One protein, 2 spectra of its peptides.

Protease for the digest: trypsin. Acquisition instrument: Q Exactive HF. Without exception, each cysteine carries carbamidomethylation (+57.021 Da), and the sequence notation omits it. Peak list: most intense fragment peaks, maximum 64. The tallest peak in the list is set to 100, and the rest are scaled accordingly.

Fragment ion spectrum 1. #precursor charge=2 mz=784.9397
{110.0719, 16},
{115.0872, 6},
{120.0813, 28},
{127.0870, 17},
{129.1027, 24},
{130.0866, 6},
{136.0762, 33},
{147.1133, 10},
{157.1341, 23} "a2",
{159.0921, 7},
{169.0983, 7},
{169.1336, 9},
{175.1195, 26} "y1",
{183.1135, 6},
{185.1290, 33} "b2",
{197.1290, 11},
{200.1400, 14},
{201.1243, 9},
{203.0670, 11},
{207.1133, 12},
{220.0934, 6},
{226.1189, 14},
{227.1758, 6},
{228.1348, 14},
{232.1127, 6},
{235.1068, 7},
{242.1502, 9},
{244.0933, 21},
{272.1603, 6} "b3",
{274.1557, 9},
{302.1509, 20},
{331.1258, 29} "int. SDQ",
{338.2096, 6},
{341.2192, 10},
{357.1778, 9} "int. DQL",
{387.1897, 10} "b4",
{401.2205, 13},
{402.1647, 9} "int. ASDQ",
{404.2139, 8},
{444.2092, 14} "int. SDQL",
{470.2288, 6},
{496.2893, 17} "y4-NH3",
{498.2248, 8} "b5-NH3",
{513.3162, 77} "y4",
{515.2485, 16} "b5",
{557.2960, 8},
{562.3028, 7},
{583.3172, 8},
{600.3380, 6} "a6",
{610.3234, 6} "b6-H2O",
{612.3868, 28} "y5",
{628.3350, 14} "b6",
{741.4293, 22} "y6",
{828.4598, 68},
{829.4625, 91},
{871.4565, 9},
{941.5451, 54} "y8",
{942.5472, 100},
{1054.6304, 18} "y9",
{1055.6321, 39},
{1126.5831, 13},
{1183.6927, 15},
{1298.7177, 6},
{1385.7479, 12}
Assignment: LASDQLLSEVPQLR [99%]

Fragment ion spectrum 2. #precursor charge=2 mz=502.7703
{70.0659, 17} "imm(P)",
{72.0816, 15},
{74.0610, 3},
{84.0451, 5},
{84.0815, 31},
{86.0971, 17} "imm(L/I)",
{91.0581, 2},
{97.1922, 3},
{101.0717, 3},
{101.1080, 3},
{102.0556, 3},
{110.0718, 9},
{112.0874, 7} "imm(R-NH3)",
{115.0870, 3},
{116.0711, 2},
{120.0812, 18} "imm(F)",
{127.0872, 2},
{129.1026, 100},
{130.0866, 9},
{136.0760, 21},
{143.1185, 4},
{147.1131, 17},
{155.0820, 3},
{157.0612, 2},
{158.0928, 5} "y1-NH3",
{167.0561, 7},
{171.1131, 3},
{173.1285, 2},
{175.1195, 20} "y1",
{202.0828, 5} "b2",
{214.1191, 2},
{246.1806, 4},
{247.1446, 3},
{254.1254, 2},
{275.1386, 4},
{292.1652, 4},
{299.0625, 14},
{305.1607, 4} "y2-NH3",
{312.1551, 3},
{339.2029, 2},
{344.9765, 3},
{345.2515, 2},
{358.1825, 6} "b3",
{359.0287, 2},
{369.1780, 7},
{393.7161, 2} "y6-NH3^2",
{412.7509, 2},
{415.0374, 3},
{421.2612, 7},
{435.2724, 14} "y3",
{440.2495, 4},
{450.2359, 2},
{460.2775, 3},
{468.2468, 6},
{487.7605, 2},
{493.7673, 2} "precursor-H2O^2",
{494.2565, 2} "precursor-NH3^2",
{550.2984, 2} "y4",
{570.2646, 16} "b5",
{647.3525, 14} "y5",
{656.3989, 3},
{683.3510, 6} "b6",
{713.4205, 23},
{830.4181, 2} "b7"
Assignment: SNRPDLFR [99%]

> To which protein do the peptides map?
Transferrin (Tsf, A0A2Z6FI57, Locusta migratoria).

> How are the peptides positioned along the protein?
LASDQLLSEVPQLR (303-316), SNRPDLFR (673-680).

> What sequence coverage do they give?
They cover 3% of the protein, 22 of its 731 residues.